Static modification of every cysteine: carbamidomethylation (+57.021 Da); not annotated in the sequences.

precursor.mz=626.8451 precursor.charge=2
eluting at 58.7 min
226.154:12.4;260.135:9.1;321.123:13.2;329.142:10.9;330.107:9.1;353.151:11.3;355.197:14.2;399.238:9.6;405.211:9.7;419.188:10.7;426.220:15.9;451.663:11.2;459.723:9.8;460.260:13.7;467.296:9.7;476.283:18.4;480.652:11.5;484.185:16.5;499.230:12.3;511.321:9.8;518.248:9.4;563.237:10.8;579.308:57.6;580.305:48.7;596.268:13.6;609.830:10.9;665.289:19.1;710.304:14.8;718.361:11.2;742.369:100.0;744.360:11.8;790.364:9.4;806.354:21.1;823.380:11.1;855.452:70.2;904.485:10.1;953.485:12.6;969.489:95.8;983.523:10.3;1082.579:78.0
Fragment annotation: 579.308 [y5], 742.369 [y6 +Y], 855.452 [y7 +L], 969.489 [y8 +N], 1082.579 [y9 +L], 511.321 [b5]
Potential peptides:
  AVLNLYGDFIK, almost certain, 99%
PTMs: none
Formula: C60H93N13O16
Share of listed intensity explained: 48%
Bond coverage: 5 of 10
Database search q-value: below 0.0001
Neutral mass: 1251.676 Da
Residues the ladder does not order: A1-V2, G7-K11

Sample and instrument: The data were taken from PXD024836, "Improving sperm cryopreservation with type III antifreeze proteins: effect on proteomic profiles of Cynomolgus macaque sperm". The sample: organism: Macaca fascicularis; material: sperm. Protease: trypsin. Spectra from timsTOF Pro.